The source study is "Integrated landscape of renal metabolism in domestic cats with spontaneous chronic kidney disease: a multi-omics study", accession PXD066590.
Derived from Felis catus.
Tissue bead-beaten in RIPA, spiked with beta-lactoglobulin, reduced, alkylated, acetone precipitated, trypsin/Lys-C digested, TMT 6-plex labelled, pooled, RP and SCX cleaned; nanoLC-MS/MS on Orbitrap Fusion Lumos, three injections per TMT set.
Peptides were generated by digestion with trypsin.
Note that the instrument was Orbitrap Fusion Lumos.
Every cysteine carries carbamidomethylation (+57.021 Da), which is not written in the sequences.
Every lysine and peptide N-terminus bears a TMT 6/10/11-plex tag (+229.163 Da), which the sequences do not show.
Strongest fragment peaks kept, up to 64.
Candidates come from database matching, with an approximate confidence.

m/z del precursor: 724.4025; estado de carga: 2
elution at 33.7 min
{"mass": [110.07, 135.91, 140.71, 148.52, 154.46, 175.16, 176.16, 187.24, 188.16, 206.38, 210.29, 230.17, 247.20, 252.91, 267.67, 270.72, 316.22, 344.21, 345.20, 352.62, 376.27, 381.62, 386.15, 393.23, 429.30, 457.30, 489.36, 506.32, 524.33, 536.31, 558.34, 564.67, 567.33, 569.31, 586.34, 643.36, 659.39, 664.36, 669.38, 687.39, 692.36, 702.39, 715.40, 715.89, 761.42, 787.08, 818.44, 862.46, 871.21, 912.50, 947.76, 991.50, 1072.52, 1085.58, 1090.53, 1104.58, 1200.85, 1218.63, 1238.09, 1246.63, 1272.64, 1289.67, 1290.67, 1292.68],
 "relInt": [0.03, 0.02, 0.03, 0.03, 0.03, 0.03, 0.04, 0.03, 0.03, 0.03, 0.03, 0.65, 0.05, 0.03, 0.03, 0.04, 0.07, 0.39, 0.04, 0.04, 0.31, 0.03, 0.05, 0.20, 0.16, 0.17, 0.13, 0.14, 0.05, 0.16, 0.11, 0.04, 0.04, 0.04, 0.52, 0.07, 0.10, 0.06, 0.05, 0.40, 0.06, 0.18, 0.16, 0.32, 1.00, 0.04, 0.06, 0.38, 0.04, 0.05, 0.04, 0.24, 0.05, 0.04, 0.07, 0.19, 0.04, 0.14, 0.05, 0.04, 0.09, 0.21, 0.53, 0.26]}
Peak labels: y1 +K (376.27); y2 +C (536.31); y3 +Q (664.36); y4 +P (761.42); y5 +T (862.46); y6 +E (991.50); y7 +L (1104.58); b1 +N (344.21); b2 +L (457.30); b3 +E (586.34); b4 +T (687.39); b6 +PQ (912.50); b7 +C (1072.52); b3-NH3 (569.31); b4-H2O (669.38); a1 (316.22); a2 (429.30); a3 (558.34); a4 (659.39); p-H2O^2 (715.40); p-NH3^2 (715.89); PQC internal (386.15); whole tag (230.17)
Peptide: NLETPQCK (0.99)
Mods: only the fixed ones | Molecular formula: C56[13C]8H108N14[15N]2O19S | Calculated mass: 1446.7906 Da | Explained intensity: 64% | Bond coverage: 7 of 7 | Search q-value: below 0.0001 | Protein's organism: Felis catus | Precursor neutral mass: 1446.790 Da | Stretches of unproven order: none